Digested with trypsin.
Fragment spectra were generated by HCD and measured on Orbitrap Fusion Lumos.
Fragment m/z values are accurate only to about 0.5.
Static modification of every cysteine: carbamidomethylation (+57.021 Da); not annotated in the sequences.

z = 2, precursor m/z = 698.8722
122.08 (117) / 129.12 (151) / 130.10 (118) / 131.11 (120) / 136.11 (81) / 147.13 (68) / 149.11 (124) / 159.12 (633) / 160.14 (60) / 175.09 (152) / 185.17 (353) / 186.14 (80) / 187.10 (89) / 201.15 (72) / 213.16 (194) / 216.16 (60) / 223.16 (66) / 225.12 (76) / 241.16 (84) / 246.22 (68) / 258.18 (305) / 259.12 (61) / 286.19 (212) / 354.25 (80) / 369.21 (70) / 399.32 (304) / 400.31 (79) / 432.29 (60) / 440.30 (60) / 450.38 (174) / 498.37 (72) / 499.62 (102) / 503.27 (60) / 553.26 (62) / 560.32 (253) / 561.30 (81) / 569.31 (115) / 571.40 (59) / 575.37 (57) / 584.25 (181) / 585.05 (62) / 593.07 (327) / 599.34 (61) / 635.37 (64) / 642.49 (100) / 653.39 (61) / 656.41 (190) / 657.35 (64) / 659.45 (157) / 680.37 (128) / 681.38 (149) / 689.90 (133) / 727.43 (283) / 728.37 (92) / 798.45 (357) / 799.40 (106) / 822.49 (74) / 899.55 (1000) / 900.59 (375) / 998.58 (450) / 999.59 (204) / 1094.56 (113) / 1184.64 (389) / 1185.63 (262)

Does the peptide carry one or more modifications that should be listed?
No reportable modification.

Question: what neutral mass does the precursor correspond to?
1395.730 Da, where the mass equals 2 times (m/z − 1.00728).

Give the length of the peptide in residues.
Length: 12 residues.

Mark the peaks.
imm W 159.12, y1 175.09, a2 185.17, b2 213.16, y2-H2O 286.19, b3 399.32, b3 13C 400.31, y3 432.29, y8++ 450.38, b4 498.37, y4 569.31, a5 571.40, y10++ 593.07, b5 599.34, y11++ or a6 642.49, b6-NH3 653.39, y5 656.41, y5 13C 657.35, parent-H2O++ 689.90, y6 727.43, y6 13C 728.37, y7 798.45, y7 13C 799.40, y8 899.55, y8 13C 900.59, y9 998.58, y9 13C 999.59, y10 1184.64, y10 13C 1185.63

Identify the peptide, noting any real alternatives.
  IVWVTAASHQER - firm

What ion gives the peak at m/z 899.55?
Ion: y8. m/z: 899.55. Corresponds to the last 8 residues (TAASHQER), charge 1+.

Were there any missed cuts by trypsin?
Zero missed sites.

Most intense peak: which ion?
m/z 899.55 is assigned as y8, that is, the last 8 residues (TAASHQER), charge 1+.

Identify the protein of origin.
Superoxide dismutase, putative (Tb06.4F7.290, Q586A1), residues 173 to 184.